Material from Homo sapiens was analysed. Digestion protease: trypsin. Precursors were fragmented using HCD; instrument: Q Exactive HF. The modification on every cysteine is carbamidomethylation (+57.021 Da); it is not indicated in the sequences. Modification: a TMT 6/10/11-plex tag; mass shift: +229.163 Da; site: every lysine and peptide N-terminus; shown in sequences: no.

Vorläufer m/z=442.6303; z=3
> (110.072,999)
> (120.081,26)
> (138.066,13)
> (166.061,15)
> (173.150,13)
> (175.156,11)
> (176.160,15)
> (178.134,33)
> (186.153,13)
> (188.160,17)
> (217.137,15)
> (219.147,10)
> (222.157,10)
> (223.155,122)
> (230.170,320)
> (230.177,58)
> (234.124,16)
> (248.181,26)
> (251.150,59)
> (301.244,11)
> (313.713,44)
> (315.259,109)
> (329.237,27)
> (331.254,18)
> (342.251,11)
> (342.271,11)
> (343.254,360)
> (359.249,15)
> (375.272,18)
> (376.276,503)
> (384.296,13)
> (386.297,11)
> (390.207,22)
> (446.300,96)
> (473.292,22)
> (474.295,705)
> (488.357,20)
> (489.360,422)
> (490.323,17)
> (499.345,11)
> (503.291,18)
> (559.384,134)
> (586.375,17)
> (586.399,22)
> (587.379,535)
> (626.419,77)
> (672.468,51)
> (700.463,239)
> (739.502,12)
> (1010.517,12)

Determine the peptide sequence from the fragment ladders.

A precursor at m/z 442.6303 with charge 3+ means a neutral mass of 1324.869 Da.

y series, C-terminal residue first, counted from water plus a proton (19.018):
y1 376.276: +357.258 = K(+229.16)
y2 489.360: +113.084 = L/I
y3 626.419: +137.059 = H
y4 739.502: +113.083 = L/I
Subtracting the last y ion from MH+: 586.37 = an unresolved gap

Series: b; read from: N-terminus; start: a proton (1.007):
b1 343.254: +342.247 = L/I with the terminal +229.16
b2 474.295: +131.041 = M
b3 587.379: +113.084 = L/I
b4 700.463: +113.084 = L/I
The gap from the last b ion to the whole peptide (MH+, less water) is 607.40, which corresponds to an unresolved gap

The matching peptide is LMLLHIK; 1324.867 Da is its calculated mass. These steps cannot tell L from I.

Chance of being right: 99%
What each peak is: y1 = 376.276, y2 = 489.360, y3 = 626.419, y3^2+ = 313.713, y4 = 739.502, b1 = 343.254, b2 = 474.295, b3 = 587.379, b4 = 700.463, y1-NH3 = 359.249, a1 = 315.259, a2 = 446.300, a3 = 559.384, a4 = 672.468, int. LH-CO = 223.155, int. LH = 251.150, imm. H = 110.072, intact tag = 230.170